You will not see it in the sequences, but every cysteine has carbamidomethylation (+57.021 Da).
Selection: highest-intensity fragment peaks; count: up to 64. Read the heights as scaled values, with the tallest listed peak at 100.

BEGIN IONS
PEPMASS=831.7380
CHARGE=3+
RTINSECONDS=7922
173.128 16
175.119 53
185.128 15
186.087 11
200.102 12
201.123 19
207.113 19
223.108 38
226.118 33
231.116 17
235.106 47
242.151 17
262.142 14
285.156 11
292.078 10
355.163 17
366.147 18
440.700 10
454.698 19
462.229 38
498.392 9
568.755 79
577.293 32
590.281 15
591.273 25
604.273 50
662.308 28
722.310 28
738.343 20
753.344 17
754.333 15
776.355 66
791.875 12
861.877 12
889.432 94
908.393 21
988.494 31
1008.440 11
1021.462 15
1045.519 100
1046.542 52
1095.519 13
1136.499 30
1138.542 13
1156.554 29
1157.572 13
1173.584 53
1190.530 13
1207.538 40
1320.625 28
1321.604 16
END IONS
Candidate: PQETHEWLDALQGVLNAEGTER
Probability: 99%
PTMs: none
Chemical formula: C107H165N31O38
Precursor error: -0.4 ppm
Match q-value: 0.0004
From protein: Pyruvate dehydrogenase E1 component (aceE, Q1LP44)
Protein's organism: Cupriavidus metallidurans
Observed mass: 2492.192 Da
Peptide ends: one end was not made by the enzyme
Residues whose order the peaks leave open: P1-Q2, T4-E6, G19-T20
Peak identities:
* 175.119 = y1
* 185.128 = AL internal
* 186.087 = QG internal
* 223.108 = y4-NH3^2
* 226.118 = b2
* 242.151 = LQ internal
* 285.156 = QGV internal
* 355.163 = b3
* 454.698 = b7^2
* 462.229 = y4
* 568.755 = b9^2
* 591.273 = y5
* 604.273 = b10^2
* 662.308 = y6
* 722.310 = b6
* 753.344 = b13^2
* 776.355 = y7
* 889.432 = y8
* 908.393 = b7
* 988.494 = y9
* 1021.462 = b8
* 1045.519 = y10
* 1095.519 = b20^2
* 1136.499 = b9
* 1156.554 = y11-NH3
* 1173.584 = y11
* 1190.530 = b10-NH3
* 1207.538 = b10
* 1320.625 = b11

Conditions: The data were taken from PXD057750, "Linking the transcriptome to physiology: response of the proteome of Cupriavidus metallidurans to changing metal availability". Taxonomy: Cupriavidus metallidurans CH34. Sample details: medium: Tris-buffered mineral salt medium with sodium gluconate. Protease for the digest: trypsin. The peptide ions were fragmented by HCD; the mass spectrometer was Orbitrap Exploris 480.